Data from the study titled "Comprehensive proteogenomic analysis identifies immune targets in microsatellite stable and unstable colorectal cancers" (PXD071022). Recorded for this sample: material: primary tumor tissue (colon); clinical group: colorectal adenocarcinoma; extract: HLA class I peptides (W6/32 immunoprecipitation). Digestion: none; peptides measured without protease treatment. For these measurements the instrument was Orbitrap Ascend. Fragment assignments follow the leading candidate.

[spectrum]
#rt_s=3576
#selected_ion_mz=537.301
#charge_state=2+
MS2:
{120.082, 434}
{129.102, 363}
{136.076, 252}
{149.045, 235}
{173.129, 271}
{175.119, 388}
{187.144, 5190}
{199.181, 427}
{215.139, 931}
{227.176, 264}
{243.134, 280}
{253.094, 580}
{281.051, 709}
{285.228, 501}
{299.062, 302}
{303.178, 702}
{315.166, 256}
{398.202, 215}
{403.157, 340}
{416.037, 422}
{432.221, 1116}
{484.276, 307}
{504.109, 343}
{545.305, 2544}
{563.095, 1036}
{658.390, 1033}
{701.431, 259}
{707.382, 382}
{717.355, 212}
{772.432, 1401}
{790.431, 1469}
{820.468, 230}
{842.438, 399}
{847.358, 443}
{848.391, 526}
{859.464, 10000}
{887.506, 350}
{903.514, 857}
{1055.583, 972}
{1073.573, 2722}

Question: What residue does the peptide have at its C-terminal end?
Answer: Residue: arginine (R).

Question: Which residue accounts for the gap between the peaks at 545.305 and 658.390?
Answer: The match is leucine or isoleucine (L/I): gap 113.085, residue mass 113.084.

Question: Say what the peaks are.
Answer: {"y1 +R": 175.12, "y2 +Q": 303.18, "y3 +E": 432.22, "y4 +I": 545.31, "y5 +I": 658.39, "y6 +N": 772.43, "y7 +S": 859.46, "b2 +TL": 215.14, "y7-NH3": 842.44, "b4-H2O": 398.20, "a2": 187.14, "internal-II-CO": 199.18, "internal-II": 227.18, "internal-IE": 243.13, "internal-LSN": 315.17, "internal-IIEQ": 484.28}

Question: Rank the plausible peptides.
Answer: TLSNIIEQR (prob. 0.99)